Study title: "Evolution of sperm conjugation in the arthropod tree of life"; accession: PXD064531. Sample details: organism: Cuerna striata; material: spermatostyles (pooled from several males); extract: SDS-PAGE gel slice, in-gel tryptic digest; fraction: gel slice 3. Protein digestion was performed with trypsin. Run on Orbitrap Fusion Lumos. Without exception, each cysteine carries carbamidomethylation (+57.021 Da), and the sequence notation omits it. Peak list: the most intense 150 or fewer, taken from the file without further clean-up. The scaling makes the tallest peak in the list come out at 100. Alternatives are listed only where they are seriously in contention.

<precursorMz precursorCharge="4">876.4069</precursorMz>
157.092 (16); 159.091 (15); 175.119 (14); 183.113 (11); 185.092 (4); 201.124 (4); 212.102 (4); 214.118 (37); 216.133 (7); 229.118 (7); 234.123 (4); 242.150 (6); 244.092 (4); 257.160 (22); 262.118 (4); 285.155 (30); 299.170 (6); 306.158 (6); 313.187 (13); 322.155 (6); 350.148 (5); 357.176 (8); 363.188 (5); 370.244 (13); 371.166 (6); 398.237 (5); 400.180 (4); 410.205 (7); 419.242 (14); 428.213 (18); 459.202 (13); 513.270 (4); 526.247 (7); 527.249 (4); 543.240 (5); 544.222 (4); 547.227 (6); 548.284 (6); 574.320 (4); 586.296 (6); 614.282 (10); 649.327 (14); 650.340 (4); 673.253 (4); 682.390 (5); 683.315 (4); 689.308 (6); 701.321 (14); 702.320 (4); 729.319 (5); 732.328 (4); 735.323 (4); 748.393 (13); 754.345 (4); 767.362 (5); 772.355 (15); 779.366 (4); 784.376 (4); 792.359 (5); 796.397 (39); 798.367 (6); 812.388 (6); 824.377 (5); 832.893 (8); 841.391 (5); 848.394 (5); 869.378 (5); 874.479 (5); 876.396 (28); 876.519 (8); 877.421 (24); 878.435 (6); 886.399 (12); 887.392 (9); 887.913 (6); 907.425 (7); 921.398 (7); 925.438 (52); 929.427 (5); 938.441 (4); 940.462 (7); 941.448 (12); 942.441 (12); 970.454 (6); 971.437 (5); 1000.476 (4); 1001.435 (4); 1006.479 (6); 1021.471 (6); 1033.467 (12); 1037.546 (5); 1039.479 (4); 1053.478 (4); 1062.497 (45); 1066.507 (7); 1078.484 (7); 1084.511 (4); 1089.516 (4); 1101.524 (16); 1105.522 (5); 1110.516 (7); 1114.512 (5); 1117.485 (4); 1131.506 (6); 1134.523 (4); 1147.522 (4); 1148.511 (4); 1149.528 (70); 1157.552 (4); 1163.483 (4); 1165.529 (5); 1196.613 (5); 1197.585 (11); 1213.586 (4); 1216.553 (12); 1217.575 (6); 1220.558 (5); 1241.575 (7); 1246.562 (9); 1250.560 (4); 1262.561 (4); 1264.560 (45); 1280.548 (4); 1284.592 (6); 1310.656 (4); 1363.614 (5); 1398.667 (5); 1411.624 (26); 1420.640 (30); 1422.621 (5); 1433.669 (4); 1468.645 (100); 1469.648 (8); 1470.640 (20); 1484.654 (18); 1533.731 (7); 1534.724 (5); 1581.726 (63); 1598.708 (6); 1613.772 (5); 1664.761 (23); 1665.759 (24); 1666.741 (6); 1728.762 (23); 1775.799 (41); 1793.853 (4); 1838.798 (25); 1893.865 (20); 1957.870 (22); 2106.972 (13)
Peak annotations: 175.119 y1 +R; 306.158 y2 +M; 419.242 y3 +L; 548.284 y4 +E; 649.327 y5 +T; 796.397 y6 +F; 925.438 y7 +E; 1062.497 y8 +H; 1149.528 y9 +S; 1264.560 y10 +D; 1411.624 y11 +F; 1468.645 y12 +G; 1581.726 y13 +L; 1728.762 y14 +M[+15.9949]; 1957.870 y16 +TQ; 214.118 b3 +GVG; 285.155 b4 +A; 398.237 b5 +I; 513.270 b6 +D; 940.462 b10; 1213.586 b12 +WS; 1398.667 b14 +AN; 887.913 b17 2+ +FTQ; 1664.761 b30 2+; 779.366 y6-NH3; 907.425 y7-H2O; 1131.506 y9-H2O; 1246.562 y10-H2O; 1838.798 y15-H2O; 1893.865 y16-CH4SO; 257.160 a4; 370.244 a5; 876.396 p 4+; 185.092 int PS; 201.124 int ID-CO; 216.133 int SK; 229.118 int ID; 234.123 int NF-CO; 242.150 int GAI; 262.118 int NF; 313.187 int PSK; 357.176 int GAID; 428.213 int DPSK; 701.321 int PSKDWS; 159.091 immonium W; 702.320 int PSKDWS 13C; 1469.648 y12 13C
Best match: GVGAIDPSKDWSANFTQM[+15.9949]LGFDSHEFTELMR 99%
Chemical formula: C154H228N40O50S2; Calculated monoisotopic mass: 3501.5969 Da; Share of listed intensity explained: 54%; Bond coverage: 22 of 30; Source protein: Citrate synthase (g.23397, A0A1B6FW63); Observed mass: 3501.598 Da